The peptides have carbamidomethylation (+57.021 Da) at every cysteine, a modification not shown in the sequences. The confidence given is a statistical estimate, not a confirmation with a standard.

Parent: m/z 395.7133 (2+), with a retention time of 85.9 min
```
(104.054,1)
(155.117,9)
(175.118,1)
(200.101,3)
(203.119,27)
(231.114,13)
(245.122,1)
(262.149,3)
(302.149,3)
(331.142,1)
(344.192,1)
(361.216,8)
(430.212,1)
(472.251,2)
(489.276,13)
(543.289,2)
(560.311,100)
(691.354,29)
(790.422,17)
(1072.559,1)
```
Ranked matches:
1. VMAQVSR, probability 0.99
Modifications: none | Theoretical neutral mass: 789.4167 Da | Precursor error: -5.9 ppm | From protein: Neuraminyllactose-binding hemagglutinin (F7218_05985, A0A7K1P149) | Residues: 222-228
Peak assignments: 104.054 imm(M), 175.118 y1, 200.101 internal AQ, 203.119 a2, 231.114 b2, 245.122 y2-NH3, 262.149 y2, 302.149 b3, 331.142 internal MAQ, 344.192 y3-NH3, 361.216 y3, 430.212 b4, 472.251 y4-NH3, 489.276 y4, 543.289 y5-NH3, 560.311 y5, 691.354 y6, 790.422 precursor

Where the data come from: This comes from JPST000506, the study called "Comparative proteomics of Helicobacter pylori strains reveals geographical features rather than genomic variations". Experimental condition: organism: Helicobacter pylori. Enzyme used for proteolysis: trypsin.